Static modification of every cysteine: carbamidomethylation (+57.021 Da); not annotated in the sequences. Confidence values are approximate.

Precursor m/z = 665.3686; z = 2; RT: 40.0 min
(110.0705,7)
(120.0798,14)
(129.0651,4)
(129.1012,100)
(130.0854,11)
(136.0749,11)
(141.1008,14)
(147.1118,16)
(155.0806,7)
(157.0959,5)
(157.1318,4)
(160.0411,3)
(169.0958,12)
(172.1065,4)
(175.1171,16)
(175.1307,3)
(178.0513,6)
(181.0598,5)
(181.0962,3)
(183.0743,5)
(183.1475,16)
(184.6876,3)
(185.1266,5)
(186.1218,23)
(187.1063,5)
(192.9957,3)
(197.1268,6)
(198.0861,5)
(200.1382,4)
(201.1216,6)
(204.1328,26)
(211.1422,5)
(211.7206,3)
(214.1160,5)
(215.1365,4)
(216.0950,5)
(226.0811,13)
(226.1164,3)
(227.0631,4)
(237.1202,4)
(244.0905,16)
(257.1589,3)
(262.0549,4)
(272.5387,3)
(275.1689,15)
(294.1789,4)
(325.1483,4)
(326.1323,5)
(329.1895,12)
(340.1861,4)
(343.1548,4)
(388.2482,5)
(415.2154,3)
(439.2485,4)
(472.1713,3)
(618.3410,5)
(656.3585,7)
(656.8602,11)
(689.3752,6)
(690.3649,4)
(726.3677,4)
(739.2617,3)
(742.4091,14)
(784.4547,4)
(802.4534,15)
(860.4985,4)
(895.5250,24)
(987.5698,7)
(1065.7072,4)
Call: QDVGKLATELAGK
Estimated probability: 99%
Other contenders: n/a
Modifications: none
Theoretical neutral mass: 1328.7300 Da
Matched intensity: 52%
Bonds covered: 9 of 12
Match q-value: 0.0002
Measured neutral mass: 1328.723 Da
Residues the ladder does not order: Q1-D2, G4-K5, T8-E9
Peaks accounted for: y1-H2O (129.10), y1-NH3 (130.09), y1 (147.11), y2-H2O (186.12), y2-NH3 (187.11), y2 (204.13), a2 (216.10), b2-H2O (226.08), b2-NH3 (227.06), b2 (244.09), y3-H2O (257.16), y3 (275.17), b3-H2O (325.15), b3-NH3 (326.13), b3 (343.15), y4 (388.25), internal-LATE (415.22), y6 (618.34), prec-H2O 2+ (656.36), prec-NH3 2+ (656.86), y7 (689.38), y8-H2O (784.45), y8 (802.45), y10 (987.57)

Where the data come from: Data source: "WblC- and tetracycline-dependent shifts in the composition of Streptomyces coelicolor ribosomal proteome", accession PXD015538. This one is from Streptomyces coelicolor A3(2). The sample: strain: A3(2); material: 70S ribosome fraction; genotype: wild type; treatment: untreated. Digest: trypsin. Mass spectrometer Q Exactive, fragmentation HCD.